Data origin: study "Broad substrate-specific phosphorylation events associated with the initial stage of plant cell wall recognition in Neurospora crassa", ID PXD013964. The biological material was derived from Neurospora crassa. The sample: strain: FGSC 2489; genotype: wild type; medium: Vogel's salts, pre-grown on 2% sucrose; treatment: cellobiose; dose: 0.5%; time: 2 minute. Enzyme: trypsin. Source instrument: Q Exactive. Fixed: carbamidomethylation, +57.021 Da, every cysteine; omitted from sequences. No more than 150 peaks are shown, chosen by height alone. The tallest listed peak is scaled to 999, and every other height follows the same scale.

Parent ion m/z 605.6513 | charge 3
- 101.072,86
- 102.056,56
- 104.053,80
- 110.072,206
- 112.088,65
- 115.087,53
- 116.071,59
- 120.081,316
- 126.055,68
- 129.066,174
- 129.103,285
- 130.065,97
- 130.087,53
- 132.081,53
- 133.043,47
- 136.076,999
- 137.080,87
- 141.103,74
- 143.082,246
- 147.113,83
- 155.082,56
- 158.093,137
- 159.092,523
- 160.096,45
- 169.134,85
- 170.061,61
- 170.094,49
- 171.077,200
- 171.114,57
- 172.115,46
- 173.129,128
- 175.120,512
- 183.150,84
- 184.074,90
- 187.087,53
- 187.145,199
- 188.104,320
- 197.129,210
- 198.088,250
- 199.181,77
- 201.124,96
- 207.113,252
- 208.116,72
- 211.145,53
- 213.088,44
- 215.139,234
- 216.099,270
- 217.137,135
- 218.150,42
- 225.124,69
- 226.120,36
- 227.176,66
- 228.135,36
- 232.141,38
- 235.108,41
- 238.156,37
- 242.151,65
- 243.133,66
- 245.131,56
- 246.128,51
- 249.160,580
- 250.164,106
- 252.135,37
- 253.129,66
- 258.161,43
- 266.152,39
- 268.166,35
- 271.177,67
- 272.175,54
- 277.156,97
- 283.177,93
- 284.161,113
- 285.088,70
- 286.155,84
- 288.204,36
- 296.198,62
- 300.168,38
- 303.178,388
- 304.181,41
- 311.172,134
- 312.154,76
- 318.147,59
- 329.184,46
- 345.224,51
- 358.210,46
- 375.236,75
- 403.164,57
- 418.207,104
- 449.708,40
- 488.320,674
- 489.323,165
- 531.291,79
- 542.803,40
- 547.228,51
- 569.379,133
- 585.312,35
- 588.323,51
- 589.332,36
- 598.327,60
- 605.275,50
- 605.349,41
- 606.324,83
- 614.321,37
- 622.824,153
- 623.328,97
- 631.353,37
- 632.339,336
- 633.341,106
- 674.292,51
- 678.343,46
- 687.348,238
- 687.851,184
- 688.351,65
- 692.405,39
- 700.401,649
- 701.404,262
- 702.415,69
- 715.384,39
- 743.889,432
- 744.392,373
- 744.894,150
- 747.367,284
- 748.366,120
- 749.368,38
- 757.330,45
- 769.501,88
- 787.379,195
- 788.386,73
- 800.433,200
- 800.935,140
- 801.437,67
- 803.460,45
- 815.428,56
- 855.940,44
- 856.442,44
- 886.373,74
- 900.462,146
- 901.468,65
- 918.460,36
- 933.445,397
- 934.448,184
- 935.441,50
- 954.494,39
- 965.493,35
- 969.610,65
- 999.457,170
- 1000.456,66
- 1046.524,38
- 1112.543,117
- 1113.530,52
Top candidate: NTILECLRDPDISIR (near certain)
PTMs: only the fixed ones | Elemental formula: C76H131N23O26S | Theoretical neutral mass: 1813.9356 Da | Mass error: -2.0 ppm | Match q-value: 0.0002 | Organism: Neurospora crassa | Residues whose order the peaks leave open: N1-T2, C6-R8, P10-D11
Fragment annotation:
immonium E: 102.056
immonium R-NH3: 112.088
immonium C(cam): 133.043
y1-NH3: 158.093
y1: 175.120
a2: 188.104
b2-H2O: 198.088
b2: 216.099
y2-NH3: 271.177
y2: 288.204
b3-H2O: 311.172
b3-NH3: 312.154
b3: 329.184
y3-NH3: 358.210
y3: 375.236
int LEC: 403.164
y4: 488.320
y4 isotope: 489.323
y10^2: 622.824
y10^2 isotope: 623.328
y11-H2O^2: 678.343
y11^2: 687.348
y11^2 isotope: 687.851
y11^2 2nd isotope: 688.351
y6: 700.401
y6 isotope: 701.404
y12^2: 743.889
y12^2 isotope: 744.392
y12^2 2nd isotope: 744.894
y13^2: 800.433
y13^2 isotope: 800.935
y13^2 2nd isotope: 801.437
y7: 815.428